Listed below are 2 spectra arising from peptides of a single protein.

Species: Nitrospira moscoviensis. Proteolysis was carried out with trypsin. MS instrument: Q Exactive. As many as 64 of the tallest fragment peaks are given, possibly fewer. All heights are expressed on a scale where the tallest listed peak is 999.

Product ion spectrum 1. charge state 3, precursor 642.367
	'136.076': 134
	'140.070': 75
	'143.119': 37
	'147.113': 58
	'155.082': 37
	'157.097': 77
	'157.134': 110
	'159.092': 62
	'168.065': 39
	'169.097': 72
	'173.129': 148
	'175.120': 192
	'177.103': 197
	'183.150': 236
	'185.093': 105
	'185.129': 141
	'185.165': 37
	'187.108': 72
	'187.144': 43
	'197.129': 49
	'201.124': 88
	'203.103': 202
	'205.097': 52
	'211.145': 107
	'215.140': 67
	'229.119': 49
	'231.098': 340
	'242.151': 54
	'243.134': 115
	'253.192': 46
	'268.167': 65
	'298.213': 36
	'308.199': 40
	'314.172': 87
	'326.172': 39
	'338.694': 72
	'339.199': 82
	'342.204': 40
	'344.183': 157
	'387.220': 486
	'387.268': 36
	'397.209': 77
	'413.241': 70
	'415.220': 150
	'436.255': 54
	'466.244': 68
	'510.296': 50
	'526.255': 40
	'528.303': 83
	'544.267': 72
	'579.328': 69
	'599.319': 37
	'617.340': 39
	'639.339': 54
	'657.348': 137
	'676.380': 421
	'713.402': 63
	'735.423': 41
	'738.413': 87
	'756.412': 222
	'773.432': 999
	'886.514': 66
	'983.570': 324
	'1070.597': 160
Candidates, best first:
* TELAIEVVSPLPPLQYR: very strong
Peak assignments:
	'136.076': 134 [Imm-Y]
	'140.070': 75 [n/a]
	'143.119': 37 [n/a]
	'147.113': 58 [n/a]
	'155.082': 37 [n/a]
	'157.097': 77 [int(SP-CO)]
	'157.134': 110 [int(LA-CO)]
	'159.092': 62 [n/a]
	'168.065': 39 [n/a]
	'169.097': 72 [int(VS-H2O)]
	'173.129': 148 [n/a]
	'175.120': 192 [y1]
	'177.103': 197 [n/a]
	'183.150': 236 [int(PL-CO)]
	'185.093': 105 [int(SP)]
	'185.129': 141 [int(LA)]
	'185.165': 37 [n/a]
	'187.108': 72 [int(VS)]
	'187.144': 43 [n/a]
	'197.129': 49 [n/a]
	'201.124': 88 [int(EV-CO)]
	'203.103': 202 [a2]
	'205.097': 52 [n/a]
	'211.145': 107 [int(PL)]
	'215.140': 67 [int(EL-CO)]
	'229.119': 49 [int(EV)]
	'231.098': 340 [b2]
	'242.151': 54 [int(LQ)]
	'243.134': 115 [int(EL)]
	'253.192': 46 [n/a]
	'268.167': 65 [n/a]
	'298.213': 36 [int(LAI)]
	'308.199': 40 [int(PLP)]
	'314.172': 87 [int(ELA)]
	'326.172': 39 [b3-H2O]
	'338.694': 72 [y5^2+]
	'339.199': 82 [n/a]
	'342.204': 40 [int(IEV)]
	'344.183': 157 [b3]
	'387.220': 486 [y6^2+]
	'387.268': 36 [n/a]
	'397.209': 77 [b4-H2O]
	'413.241': 70 [int(AIEV)]
	'415.220': 150 [b4]
	'436.255': 54 [int(PPLQ)]
	'466.244': 68 [y3]
	'510.296': 50 [b5-H2O]
	'526.255': 40 [n/a]
	'528.303': 83 [b5]
	'544.267': 72 [n/a]
	'579.328': 69 [y4]
	'599.319': 37 [int(PPLQY)]
	'617.340': 39 [n/a]
	'639.339': 54 [b6-H2O]
	'657.348': 137 [b6]
	'676.380': 421 [y5]
	'713.402': 63 [n/a]
	'735.423': 41 [n/a]
	'738.413': 87 [b7-H2O]
	'756.412': 222 [b7]
	'773.432': 999 [y6]
	'886.514': 66 [y7]
	'983.570': 324 [y8]
	'1070.597': 160 [y9]

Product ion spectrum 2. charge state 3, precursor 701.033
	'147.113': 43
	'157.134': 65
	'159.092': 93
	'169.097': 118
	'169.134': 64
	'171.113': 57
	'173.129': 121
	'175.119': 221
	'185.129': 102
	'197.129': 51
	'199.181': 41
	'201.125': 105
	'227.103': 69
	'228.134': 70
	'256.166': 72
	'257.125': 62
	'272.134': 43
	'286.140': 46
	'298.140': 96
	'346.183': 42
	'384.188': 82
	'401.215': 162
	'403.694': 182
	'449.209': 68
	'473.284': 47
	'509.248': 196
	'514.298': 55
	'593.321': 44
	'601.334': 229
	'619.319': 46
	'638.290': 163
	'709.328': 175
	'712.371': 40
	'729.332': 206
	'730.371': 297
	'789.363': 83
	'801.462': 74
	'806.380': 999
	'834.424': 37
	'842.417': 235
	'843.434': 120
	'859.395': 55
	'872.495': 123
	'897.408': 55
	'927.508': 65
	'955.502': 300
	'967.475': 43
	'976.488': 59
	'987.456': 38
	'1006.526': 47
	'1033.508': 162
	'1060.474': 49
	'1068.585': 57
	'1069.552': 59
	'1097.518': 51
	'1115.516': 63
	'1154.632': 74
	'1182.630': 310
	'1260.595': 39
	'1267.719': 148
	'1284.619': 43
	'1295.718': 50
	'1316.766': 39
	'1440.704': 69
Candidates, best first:
* AWERADILLGGLPAEYGNR: very strong
Peak assignments:
	'147.113': 43 [n/a]
	'157.134': 65 [n/a]
	'159.092': 93 [Imm-W]
	'169.097': 118 [int(PA)]
	'169.134': 64 [n/a]
	'171.113': 57 [int(LG)]
	'173.129': 121 [n/a]
	'175.119': 221 [y1]
	'185.129': 102 [n/a]
	'197.129': 51 [n/a]
	'199.181': 41 [n/a]
	'201.125': 105 [n/a]
	'227.103': 69 [n/a]
	'228.134': 70 [int(LGG)]
	'256.166': 72 [n/a]
	'257.125': 62 [n/a]
	'272.134': 43 [b4^2+]
	'286.140': 46 [n/a]
	'298.140': 96 [int(PAE)]
	'346.183': 42 [y3]
	'384.188': 82 [n/a]
	'401.215': 162 [n/a]
	'403.694': 182 [y7^2+]
	'449.209': 68 [n/a]
	'473.284': 47 [n/a]
	'509.248': 196 [y4]
	'514.298': 55 [n/a]
	'593.321': 44 [n/a]
	'601.334': 229 [n/a]
	'619.319': 46 [n/a]
	'638.290': 163 [y5]
	'709.328': 175 [y6]
	'712.371': 40 [n/a]
	'729.332': 206 [b6]
	'730.371': 297 [n/a]
	'789.363': 83 [n/a]
	'801.462': 74 [n/a]
	'806.380': 999 [y7]
	'834.424': 37 [n/a]
	'842.417': 235 [b7]
	'843.434': 120 [n/a]
	'859.395': 55 [n/a]
	'872.495': 123 [n/a]
	'897.408': 55 [n/a]
	'927.508': 65 [a8]
	'955.502': 300 [b8]
	'967.475': 43 [n/a]
	'976.488': 59 [y9]
	'987.456': 38 [n/a]
	'1006.526': 47 [y18-H2O^2+]
	'1033.508': 162 [y10]
	'1060.474': 49 [n/a]
	'1068.585': 57 [b9]
	'1069.552': 59 [n/a]
	'1097.518': 51 [n/a]
	'1115.516': 63 [n/a]
	'1154.632': 74 [a11]
	'1182.630': 310 [b11]
	'1260.595': 39 [n/a]
	'1267.719': 148 [a12]
	'1284.619': 43 [n/a]
	'1295.718': 50 [b12]
	'1316.766': 39 [n/a]
	'1440.704': 69 [n/a]

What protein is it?
Putative TonB-dependent siderophore receptor (NITMOv2_3447, A0A0K2GG49).

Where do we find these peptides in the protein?
TELAIEVVSPLPPLQYR (123-139), AWERADILLGGLPAEYGNR (215-233).

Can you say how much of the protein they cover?
Covered residues: 36/807 (4%).